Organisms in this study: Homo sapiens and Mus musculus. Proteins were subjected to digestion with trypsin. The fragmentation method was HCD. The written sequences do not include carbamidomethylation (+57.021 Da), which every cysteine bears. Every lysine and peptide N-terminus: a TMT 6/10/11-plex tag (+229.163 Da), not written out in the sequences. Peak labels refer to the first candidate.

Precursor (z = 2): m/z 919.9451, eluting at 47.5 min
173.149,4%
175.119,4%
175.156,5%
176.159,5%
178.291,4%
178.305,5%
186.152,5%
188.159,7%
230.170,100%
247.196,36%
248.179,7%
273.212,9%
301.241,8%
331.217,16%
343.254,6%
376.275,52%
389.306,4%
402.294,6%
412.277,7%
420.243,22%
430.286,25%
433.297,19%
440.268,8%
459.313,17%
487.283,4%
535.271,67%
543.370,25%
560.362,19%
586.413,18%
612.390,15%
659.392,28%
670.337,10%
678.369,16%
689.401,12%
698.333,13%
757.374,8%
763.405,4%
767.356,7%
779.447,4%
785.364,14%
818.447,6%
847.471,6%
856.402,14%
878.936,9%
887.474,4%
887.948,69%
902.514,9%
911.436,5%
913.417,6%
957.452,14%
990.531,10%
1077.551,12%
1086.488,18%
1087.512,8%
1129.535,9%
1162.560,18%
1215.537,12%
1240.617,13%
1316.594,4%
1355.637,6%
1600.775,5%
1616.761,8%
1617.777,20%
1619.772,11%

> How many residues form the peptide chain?
The peptide has 11 residues.

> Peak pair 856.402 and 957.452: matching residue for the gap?
They sit 101.050 apart, and that matches threonine (T) (residue mass 101.048).

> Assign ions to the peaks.
230.170: whole tag; 376.275: y1; 420.243: b1; 459.313: y2-CH4SO; 535.271: b2; 560.362: y3-CH4SO; 670.337: a3; 689.401: y4-CH4SO; 698.333: b3; 757.374: a4; 767.356: b4-H2O; 785.364: b4; 818.447: y5-CH4SO; 856.402: b5; 887.948: precursor-CH4SO++; 911.436: precursor-NH3++; 957.452: b6; 990.531: y7-CH4SO; 1086.488: b7; 1215.537: b8; 1240.617: y9-CH4SO; 1316.594: b9

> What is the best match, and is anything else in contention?
W[+3.9949]DYSATEETM[+15.9949]K (prob. 90%)